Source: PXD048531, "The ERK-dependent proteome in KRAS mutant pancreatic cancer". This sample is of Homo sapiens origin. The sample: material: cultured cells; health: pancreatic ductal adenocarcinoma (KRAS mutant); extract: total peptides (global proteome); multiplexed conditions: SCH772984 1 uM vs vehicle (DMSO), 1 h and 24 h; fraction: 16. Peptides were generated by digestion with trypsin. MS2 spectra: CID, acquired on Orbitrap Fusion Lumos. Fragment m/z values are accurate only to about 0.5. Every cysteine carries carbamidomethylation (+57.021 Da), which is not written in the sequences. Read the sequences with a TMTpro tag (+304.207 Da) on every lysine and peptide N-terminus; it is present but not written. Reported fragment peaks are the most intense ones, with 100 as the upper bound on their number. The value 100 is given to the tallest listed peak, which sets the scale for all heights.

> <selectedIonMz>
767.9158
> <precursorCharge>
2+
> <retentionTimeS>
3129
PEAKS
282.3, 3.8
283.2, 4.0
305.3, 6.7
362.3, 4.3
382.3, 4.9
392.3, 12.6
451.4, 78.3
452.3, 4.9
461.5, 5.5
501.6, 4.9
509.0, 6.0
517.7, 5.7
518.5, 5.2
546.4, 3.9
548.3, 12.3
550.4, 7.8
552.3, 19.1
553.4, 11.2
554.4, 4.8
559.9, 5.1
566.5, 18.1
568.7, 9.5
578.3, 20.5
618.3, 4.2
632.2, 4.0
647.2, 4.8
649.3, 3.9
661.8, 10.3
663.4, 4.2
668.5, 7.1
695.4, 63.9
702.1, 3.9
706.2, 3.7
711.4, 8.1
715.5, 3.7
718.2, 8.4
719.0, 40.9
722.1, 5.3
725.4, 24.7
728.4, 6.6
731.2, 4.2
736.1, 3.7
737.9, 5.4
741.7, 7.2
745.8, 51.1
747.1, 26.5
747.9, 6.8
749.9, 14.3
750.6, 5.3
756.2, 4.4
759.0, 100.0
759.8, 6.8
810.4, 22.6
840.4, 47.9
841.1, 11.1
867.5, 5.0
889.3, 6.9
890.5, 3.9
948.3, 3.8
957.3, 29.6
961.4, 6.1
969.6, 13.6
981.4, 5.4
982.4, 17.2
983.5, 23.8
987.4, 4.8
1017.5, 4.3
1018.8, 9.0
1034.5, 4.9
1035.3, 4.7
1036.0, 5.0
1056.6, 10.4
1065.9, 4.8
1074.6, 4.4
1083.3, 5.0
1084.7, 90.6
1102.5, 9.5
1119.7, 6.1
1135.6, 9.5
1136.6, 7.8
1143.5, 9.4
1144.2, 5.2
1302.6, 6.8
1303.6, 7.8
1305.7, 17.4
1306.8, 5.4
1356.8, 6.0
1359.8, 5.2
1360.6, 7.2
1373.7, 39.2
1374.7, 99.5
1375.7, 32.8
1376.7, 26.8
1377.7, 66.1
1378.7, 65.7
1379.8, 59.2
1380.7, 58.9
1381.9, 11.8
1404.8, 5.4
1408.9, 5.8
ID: SSVFDEDK
P(correct): 99%
Close rivals: n/a
Molecular formula: C55[13C]14H109N11[15N]4O23; Calculated monoisotopic mass: 1533.8172 Da; Error: -0.1 ppm; Source protein: A-kinase anchor protein 9 (AKAP9, Q99996)
Fragment ions:
ion	m/z
b1	392.3
y1 or a2	451.4
y2-H2O	548.3
a3	550.4
y2	566.5
b3	578.3
y3	695.4
b4	725.4
prec-H2O++	759.0
y4	810.4
b5	840.4
y5	957.3
b6	969.6
y6	1056.6
b7	1084.7
y7	1143.5